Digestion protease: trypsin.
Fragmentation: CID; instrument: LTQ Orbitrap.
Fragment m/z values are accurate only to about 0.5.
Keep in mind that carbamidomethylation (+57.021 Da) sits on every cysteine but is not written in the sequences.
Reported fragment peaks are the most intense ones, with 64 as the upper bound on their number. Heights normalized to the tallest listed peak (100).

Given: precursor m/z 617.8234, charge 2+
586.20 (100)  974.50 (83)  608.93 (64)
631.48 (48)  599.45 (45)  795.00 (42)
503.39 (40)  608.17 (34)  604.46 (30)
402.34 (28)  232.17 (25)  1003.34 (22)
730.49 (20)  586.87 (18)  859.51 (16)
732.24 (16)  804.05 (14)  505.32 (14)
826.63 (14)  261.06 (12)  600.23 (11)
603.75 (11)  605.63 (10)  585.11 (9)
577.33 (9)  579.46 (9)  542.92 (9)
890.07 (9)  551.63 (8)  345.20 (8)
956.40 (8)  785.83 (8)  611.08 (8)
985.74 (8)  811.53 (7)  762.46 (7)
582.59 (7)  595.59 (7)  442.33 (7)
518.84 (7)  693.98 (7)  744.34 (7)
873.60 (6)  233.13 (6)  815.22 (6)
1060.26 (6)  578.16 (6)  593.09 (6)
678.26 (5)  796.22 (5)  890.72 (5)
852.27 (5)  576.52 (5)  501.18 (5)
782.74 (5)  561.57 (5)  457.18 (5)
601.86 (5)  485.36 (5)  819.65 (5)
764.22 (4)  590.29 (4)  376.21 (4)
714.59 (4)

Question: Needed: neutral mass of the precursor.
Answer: From (m/z − 1.00728) × 2 we get 1233.632 Da.

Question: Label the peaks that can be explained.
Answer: y2+ at 232.17, y3+ at 345.20, b3+ at 376.21, y4+ at 402.34, y5-H2O+ at 485.36, y5+ at 503.39, b4+ at 505.32, b5+ at 604.46, b5+ isotope at 605.63, precursor-H2O++ at 608.93, y6+ at 631.48, y7+ at 730.49, y8+ at 859.51, b8-NH3+ at 873.60, y9+ at 974.50

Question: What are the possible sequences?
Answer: IFDEVQTGIGR, 0.99

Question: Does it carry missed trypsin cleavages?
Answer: Zero.